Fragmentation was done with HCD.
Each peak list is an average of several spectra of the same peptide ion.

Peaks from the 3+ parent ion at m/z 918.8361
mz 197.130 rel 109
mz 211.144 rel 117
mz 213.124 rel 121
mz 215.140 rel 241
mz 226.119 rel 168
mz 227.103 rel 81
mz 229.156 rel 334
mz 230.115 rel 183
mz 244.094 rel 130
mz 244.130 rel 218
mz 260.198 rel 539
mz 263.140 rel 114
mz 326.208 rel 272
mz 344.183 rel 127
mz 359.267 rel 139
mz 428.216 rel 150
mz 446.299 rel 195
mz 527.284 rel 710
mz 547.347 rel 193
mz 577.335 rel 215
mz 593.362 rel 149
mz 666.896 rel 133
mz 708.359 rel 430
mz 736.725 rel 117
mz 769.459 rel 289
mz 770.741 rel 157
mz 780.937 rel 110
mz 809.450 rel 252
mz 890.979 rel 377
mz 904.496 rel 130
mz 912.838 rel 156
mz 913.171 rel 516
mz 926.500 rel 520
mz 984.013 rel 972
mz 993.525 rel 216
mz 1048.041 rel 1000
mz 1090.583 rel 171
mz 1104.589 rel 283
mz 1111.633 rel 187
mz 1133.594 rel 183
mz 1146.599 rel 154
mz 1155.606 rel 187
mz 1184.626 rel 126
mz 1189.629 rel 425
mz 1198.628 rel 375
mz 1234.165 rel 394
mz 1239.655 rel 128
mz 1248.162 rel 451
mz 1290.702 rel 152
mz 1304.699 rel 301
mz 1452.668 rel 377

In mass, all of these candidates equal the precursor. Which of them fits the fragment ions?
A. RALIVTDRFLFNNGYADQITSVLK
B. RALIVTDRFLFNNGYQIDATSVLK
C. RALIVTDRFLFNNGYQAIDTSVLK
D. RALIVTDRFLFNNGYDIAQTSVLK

A - RALIVTDRFLFNNGYADQITSVLK.

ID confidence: 99%
Peak labels: 215.14 is y4-17^2, 244.09 is internal-DQ, 260.20 is y2, 359.27 is y3, 428.22 is internal-ADQI, 446.30 is y4, 547.35 is y5, 593.36 is b10^2, 666.90 is b11^2, 769.46 is b7, 780.94 is b13^2, 809.45 is b14^2, 890.98 is b15^2, 912.84 is p-18^3, 913.17 is p-17^3, 926.50 is b16^2, 984.01 is b17^2, 993.53 is y17^2, 1048.04 is b18^2, 1104.59 is b19^2, 1146.60 is b20-17^2, 1189.63 is b21-18^2, 1198.63 is b21^2, 1239.66 is b22-17^2, 1248.16 is b22^2, 1304.70 is b23^2